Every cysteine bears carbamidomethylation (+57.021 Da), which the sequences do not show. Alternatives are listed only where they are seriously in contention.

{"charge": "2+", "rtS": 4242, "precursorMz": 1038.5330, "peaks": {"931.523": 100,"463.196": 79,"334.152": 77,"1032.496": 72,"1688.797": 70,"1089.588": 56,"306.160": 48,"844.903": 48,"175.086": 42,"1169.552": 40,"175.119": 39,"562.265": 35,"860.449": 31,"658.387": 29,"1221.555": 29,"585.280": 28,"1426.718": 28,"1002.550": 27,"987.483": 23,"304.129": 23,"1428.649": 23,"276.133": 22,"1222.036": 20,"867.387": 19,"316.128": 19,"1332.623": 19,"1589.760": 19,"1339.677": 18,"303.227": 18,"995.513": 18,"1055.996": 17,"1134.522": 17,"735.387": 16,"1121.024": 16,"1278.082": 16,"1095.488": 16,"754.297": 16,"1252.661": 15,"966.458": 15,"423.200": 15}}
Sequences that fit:
  TARSAYSSYSAPVSSSLSVR: fairly confident
Formula: C88H142N26O32
Precursor mass error: +11.1 ppm
Explained intensity: 27%
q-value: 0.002
Protein match: Neurofilament light polypeptide (NEFL, P07196)
Position in protein: 35-54
Protein's organism: Homo sapiens
Neutral mass: 2075.051 Da
Order not shown by the fragments: T1-A5, P12-V13, S15-V19
Interpreted peaks: y1 = 175.12 | y7 = 735.39 | y9 = 931.52 | y10 = 1002.55 | y11 = 1089.59 | y12 = 1252.66 | y13 = 1339.68 | y14 = 1426.72 | y15 = 1589.76 | b14 = 1428.65

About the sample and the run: Source organism: Homo sapiens. Digestion was done with trypsin. Tandem mass spectra were obtained on Q Exactive HF by means of HCD fragmentation.